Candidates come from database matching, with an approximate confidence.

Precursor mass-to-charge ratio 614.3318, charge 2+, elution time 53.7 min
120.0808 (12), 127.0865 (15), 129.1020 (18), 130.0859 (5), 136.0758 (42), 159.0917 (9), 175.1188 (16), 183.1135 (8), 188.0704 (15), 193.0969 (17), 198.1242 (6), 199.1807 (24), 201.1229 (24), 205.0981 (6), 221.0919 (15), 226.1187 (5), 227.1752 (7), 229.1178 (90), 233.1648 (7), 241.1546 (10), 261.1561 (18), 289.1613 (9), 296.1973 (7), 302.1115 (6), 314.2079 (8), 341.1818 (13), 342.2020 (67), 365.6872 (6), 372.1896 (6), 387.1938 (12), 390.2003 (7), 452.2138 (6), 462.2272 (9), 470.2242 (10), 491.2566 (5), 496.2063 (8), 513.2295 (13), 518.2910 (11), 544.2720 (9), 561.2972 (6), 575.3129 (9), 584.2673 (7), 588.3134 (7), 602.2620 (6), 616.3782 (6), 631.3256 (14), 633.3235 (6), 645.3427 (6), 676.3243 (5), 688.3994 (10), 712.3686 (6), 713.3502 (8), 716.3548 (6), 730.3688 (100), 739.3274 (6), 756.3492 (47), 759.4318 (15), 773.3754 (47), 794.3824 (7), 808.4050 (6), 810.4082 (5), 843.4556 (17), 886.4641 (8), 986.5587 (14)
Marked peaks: y2 +NK at 261.1561, y3 +E at 390.2003, y4 +K[+43.0058] at 561.2972, y5 +D at 676.3243, y6 +P at 773.3754, y6++ at 387.1938, y7 +I at 886.4641, b2 +ID at 229.1178, b3 +I at 342.2020, y1-H2O at 129.1020, y1-NH3 at 130.0859, y3-H2O at 372.1896, y4-NH3 at 544.2720, y6-NH3 at 756.3492, a2 at 201.1229, a3 at 314.2079, internal-PDK[+43.0058]E at 513.2295
ID: IDIIPDK[+43.0058]ENK (confidence 90%)
Formula: C53H90N14O19 | Calculated mass: 1226.6507 Da | Cleavages seen: 7 of 9 | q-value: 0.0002 | Measured neutral mass: 1226.649 Da | Order not fixed by the main ion series: I1-D2, N9-K10

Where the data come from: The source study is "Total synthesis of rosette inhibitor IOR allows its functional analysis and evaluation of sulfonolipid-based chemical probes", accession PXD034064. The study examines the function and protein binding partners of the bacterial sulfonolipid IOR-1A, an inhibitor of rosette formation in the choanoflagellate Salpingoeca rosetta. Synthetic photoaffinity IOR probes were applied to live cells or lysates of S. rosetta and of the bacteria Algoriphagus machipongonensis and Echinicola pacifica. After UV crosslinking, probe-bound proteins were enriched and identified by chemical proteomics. Cleaved with trypsin.